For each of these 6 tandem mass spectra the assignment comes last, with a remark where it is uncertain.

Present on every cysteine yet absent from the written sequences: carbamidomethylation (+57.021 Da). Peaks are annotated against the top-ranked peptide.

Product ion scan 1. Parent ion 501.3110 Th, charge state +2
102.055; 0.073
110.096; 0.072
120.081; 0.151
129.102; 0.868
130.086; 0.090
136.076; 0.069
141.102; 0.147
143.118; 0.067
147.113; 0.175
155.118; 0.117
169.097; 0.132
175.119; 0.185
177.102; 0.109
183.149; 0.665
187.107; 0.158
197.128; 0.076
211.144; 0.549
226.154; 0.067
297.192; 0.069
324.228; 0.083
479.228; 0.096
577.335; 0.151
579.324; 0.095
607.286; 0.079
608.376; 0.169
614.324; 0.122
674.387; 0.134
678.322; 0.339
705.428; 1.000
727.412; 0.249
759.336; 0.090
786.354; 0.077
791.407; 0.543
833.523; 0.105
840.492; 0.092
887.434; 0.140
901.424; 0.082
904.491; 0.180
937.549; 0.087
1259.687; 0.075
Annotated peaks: nothing assigned
Possible peptides: no confident match

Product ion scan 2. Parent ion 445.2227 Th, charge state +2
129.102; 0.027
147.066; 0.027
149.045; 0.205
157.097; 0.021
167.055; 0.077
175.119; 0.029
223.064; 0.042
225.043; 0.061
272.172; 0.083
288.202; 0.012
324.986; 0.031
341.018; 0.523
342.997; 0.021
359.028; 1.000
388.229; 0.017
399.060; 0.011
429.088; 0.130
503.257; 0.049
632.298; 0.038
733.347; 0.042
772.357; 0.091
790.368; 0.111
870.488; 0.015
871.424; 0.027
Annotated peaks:
y1 +R	175.119
y3 +VN	388.229
y4 +D	503.257
y5 +E	632.298
y6 +T	733.347
y7 +G	790.368
b2 +VG	157.097
y7-18	772.357
a2	129.102
Possible peptides:
1. VGTEDVNR, 0.98

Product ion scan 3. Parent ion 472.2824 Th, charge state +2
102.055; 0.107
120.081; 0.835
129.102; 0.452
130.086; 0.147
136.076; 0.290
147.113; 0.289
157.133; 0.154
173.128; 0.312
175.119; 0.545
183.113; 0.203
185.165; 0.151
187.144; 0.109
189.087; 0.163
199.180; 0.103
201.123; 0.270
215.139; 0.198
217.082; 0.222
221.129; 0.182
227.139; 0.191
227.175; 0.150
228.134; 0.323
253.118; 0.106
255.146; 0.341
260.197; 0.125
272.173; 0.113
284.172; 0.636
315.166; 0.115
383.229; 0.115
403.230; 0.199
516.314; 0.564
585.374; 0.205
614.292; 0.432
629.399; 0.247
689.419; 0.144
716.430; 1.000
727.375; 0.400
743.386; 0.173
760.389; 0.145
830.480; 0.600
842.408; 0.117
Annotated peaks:
y1 +R	175.119
y3 +VE	403.230
y4 +L	516.314
y5 +L	629.399
y6 +S	716.430
y7 +N	830.480
b2 +LN	228.134
b3 +S	315.166
imm(E)	102.055
Possible peptides:
1. LNSLLVER, 0.95

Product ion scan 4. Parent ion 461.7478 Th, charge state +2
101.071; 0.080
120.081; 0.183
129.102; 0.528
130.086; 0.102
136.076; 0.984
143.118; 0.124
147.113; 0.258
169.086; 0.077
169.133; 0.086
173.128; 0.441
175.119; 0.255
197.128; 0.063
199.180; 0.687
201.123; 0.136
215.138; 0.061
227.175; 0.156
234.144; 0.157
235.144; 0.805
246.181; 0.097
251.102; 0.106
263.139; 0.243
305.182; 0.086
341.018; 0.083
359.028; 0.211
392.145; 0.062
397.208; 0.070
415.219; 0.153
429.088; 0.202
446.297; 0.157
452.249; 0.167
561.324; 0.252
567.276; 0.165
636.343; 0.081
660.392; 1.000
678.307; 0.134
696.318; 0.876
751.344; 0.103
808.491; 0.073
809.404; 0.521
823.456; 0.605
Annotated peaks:
y1 +K	147.113
y2 +S	234.144
y3 +A	305.182
y4 +F	452.249
y5 +D	567.276
y6 +E	696.318
y7 +L	809.404
b2 +LL	227.175
y1-18	129.102
y1-17	130.086
y6-18	678.307
a2	199.180
int(EDF)	392.145
imm(F)	120.081
Possible peptides:
1. LLEDFASK, 0.99

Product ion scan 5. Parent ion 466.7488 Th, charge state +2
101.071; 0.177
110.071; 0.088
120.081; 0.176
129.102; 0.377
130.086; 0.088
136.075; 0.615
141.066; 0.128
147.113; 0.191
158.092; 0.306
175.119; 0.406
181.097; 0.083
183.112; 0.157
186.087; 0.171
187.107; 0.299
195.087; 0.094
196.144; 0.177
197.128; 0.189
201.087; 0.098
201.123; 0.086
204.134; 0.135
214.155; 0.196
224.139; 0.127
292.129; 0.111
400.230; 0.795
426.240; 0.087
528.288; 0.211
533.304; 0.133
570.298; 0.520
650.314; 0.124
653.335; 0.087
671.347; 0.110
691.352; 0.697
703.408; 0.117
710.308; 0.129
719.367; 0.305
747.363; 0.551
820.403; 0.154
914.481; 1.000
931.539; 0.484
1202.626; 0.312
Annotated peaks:
y1 +R	175.119
y3 +PQ	400.230
y4 +Q	528.288
y5 +Y	691.352
y1-17	158.092
b2-18	224.139
a1	101.071
a2	214.155
imm(Y)	136.075
Possible peptides:
1. QLYQPQR, 0.80

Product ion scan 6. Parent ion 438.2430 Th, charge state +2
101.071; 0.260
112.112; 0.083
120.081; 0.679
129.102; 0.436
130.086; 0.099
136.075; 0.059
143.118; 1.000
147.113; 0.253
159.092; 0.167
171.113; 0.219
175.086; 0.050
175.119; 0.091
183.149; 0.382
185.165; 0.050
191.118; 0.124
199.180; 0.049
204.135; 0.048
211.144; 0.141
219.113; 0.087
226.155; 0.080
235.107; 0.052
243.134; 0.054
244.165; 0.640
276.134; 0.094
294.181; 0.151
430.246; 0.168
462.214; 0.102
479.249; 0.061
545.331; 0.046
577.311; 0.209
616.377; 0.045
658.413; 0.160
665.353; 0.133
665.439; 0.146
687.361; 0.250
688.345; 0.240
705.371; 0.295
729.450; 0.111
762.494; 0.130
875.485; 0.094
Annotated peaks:
y1 +K	147.113
y2 +P	244.165
y3 +W	430.246
y4 +F	577.311
y5 +Q	705.371
b2 +GL	171.113
y1-18	129.102
y1-17	130.086
y2-18	226.155
y5-17	688.345
a2	143.118
int(QF)	276.134
int(QFW)	462.214
imm(Q)	101.071
imm(F)	120.081
imm(W)	159.092
Possible peptides:
1. GLQFWPK, 0.95

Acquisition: This sample is of Nicotiana benthamiana origin. The sample was digested using trypsin. Where isotope peaks gave a fragment's charge, it was converted to its singly charged m/z.